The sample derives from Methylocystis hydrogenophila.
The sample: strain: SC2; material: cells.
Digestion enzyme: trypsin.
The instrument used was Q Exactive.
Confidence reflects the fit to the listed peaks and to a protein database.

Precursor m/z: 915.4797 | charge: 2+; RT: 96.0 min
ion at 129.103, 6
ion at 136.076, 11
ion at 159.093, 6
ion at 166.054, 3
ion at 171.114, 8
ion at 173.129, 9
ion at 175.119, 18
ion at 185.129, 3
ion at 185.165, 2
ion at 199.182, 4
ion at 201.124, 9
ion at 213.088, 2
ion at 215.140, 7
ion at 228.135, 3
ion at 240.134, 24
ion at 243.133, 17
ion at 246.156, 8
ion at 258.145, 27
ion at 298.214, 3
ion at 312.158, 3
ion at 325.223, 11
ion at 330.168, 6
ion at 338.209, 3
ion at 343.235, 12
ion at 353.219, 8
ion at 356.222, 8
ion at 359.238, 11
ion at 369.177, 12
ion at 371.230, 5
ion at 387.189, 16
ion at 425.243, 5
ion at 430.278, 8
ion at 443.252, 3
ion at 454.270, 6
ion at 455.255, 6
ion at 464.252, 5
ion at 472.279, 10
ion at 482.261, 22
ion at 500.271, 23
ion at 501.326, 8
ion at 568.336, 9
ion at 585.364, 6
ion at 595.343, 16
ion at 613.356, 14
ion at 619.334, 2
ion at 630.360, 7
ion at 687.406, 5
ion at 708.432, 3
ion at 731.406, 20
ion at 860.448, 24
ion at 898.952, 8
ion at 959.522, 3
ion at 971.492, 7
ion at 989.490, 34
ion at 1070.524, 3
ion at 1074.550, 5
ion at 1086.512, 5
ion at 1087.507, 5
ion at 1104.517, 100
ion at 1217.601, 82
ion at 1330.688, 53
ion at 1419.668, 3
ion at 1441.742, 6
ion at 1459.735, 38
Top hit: LGSIELLDEETEAALAR [99%]
PTMs: none
Formula: C78H132N20O30
Backbone bonds with an ion: 14 of 16
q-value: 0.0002
From protein: Thioredoxin domain-containing protein (F7D13_07925, A0ABX6EGQ6)
Precursor neutral mass: 1828.945 Da
Peak labels:
171.114,b2
173.129,int. SI-CO
175.119,y1
185.129,int. AL
201.124,int. SI
215.140,int. IE-CO
240.134,b3-H2O
243.133,int. IE
246.156,y2
258.145,b3
312.158,int. SIE-H2O
330.168,int. SIE
343.235,a4
353.219,b4-H2O
359.238,y3
371.230,b4
387.189,int. GSIE
430.278,y4
443.252,int. SIEL
472.279,a5
482.261,b5-H2O
500.271,b5
585.364,a6
595.343,b6-H2O
613.356,b6
630.360,y6
708.432,b7-H2O
731.406,y7
860.448,y8
989.490,y9
1086.512,y10-H2O
1087.507,y10-H2O iso1
1104.517,y10
1217.601,y11
1330.688,y12
1459.735,y13